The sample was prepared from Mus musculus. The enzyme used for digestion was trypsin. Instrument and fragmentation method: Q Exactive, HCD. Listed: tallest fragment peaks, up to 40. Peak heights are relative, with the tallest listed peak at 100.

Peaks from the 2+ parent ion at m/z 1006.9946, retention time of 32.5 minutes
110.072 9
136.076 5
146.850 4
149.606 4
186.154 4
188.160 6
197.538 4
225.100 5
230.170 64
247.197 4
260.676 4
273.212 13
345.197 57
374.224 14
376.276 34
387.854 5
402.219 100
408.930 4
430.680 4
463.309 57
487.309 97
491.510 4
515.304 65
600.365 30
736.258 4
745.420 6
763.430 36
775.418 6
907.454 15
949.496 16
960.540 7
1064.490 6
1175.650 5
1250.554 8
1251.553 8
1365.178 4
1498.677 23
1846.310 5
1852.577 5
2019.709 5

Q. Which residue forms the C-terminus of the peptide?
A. K, that is, lysine.

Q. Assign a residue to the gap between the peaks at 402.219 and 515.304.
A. They sit 113.085 apart, and that matches leucine or isoleucine (L/I) (residue mass 113.084).

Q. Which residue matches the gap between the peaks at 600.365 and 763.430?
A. Observed difference: 163.065. Matching residue: tyrosine (Y). Residue mass: 163.063.

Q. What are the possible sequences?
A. {"[TMT6plex]-DGLPYC[Carbamidomethyl]EADYHSK[TMT6plex]": "99%"}

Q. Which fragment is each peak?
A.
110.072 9 immonium H
136.076 5 immonium Y
146.850 4 n/a
149.606 4 n/a
186.154 4 n/a
188.160 6 n/a
197.538 4 n/a
225.100 5 internal-HS
230.170 64 cleaved tag
247.197 4 n/a
260.676 4 n/a
273.212 13 n/a
345.197 57 b1
374.224 14 a2
376.276 34 y1
387.854 5 n/a
402.219 100 b2
408.930 4 n/a
430.680 4 n/a
463.309 57 y2
487.309 97 a3
491.510 4 n/a
515.304 65 b3
600.365 30 y3
736.258 4 internal-PYC[Carbamidomethyl]EAD
745.420 6 y4-H2O
763.430 36 y4
775.418 6 b5
907.454 15 n/a
949.496 16 y6
960.540 7 n/a
1064.490 6 b7
1175.650 5 n/a
1250.554 8 b9
1251.553 8 b9 13C
1365.178 4 n/a
1498.677 23 y10
1846.310 5 n/a
1852.577 5 n/a
2019.709 5 n/a